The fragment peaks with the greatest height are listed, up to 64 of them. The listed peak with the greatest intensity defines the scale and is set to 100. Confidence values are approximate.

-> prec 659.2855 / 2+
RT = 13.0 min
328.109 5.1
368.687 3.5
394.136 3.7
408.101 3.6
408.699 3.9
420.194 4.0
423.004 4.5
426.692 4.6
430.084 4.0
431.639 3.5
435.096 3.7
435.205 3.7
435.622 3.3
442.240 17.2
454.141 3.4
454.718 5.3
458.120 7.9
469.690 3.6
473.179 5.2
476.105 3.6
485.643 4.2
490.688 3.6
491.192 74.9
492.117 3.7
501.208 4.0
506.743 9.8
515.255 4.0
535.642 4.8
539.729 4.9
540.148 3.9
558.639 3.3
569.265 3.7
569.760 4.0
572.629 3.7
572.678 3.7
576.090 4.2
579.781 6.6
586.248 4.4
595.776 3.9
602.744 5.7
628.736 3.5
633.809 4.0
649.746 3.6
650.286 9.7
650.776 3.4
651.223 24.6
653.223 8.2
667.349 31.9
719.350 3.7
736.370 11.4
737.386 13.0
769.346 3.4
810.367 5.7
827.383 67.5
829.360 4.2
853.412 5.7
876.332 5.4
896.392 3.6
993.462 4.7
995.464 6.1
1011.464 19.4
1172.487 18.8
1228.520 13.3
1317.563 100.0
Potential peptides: {"IGRDPQC(cam)PSC(cam)GA": 0.99}
PTMs: carbamidomethylation on C7 and carbamidomethylation on C10
Molecular formula: C51H84N18O19S2
Theoretical neutral mass: 1316.5602 Da
Share of listed intensity explained: 62%
Species: Caulobacter vibrioides
Precursor neutral mass: 1316.556 Da
Fragment ions:
328.109 5.1 <unknown>
368.687 3.5 <unknown>
394.136 3.7 <y4+>
408.101 3.6 <unknown>
408.699 3.9 <unknown>
420.194 4.0 <unknown>
423.004 4.5 <unknown>
426.692 4.6 <unknown>
430.084 4.0 <unknown>
431.639 3.5 <unknown>
435.096 3.7 <unknown>
435.205 3.7 <unknown>
435.622 3.3 <unknown>
442.240 17.2 <b4+>
454.141 3.4 <unknown>
454.718 5.3 <unknown>
458.120 7.9 <unknown>
469.690 3.6 <unknown>
473.179 5.2 <y5-H2O+>
476.105 3.6 <unknown>
485.643 4.2 <unknown>
490.688 3.6 <unknown>
491.192 74.9 <y5+>
492.117 3.7 <unknown>
501.208 4.0 <unknown>
506.743 9.8 <unknown>
515.255 4.0 <unknown>
535.642 4.8 <unknown>
539.729 4.9 <unknown>
540.148 3.9 <unknown>
558.639 3.3 <unknown>
569.265 3.7 <unknown>
569.760 4.0 <unknown>
572.629 3.7 <unknown>
572.678 3.7 <unknown>
576.090 4.2 <unknown>
579.781 6.6 <unknown>
586.248 4.4 <b10++>
595.776 3.9 <unknown>
602.744 5.7 <y11++>
628.736 3.5 <unknown>
633.809 4.0 <unknown>
649.746 3.6 <unknown>
650.286 9.7 <precursor-H2O++>
650.776 3.4 <precursor-NH3++>
651.223 24.6 <y6+>
653.223 8.2 <unknown>
667.349 31.9 <b6+>
719.350 3.7 <unknown>
736.370 11.4 <unknown>
737.386 13.0 <unknown>
769.346 3.4 <unknown>
810.367 5.7 <unknown>
827.383 67.5 <b7+>
829.360 4.2 <unknown>
853.412 5.7 <unknown>
876.332 5.4 <y8+>
896.392 3.6 <unknown>
993.462 4.7 <b9-H2O+>
995.464 6.1 <unknown>
1011.464 19.4 <b9+>
1172.487 18.8 <unknown>
1228.520 13.3 <b11+>
1317.563 100.0 <precursor+>

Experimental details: Biological source: Caulobacter vibrioides NA1000. Recorded for this sample: strain: NA1000; medium: PYE. Digestion enzyme: trypsin. Measured on timsTOF Pro.